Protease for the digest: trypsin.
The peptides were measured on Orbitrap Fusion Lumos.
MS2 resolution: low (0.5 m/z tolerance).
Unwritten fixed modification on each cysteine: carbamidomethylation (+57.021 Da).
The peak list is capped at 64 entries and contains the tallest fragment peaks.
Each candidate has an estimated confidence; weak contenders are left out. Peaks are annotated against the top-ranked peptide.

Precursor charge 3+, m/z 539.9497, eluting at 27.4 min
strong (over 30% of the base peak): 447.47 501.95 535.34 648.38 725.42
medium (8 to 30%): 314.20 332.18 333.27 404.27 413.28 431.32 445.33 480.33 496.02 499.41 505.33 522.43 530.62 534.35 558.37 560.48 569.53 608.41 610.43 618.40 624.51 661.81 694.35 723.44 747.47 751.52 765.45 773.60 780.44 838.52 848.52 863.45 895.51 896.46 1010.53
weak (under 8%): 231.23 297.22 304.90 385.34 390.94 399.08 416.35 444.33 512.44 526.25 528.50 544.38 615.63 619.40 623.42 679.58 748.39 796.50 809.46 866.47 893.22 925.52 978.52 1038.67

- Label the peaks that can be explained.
  304.90 y5^2+ | 333.27 y3 | 390.94 y7^2+ | 447.47 y8^2+ | 480.33 y4 | 499.41 b4 | 501.95 y13^3+ | 560.48 y10^2+ | 608.41 y5 | 723.44 y6 | 725.42 b6 | 780.44 y7 | 838.52 b7 | 895.51 b8 | 1010.53 b9

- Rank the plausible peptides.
  * DQRVPELGDKFASR (99%)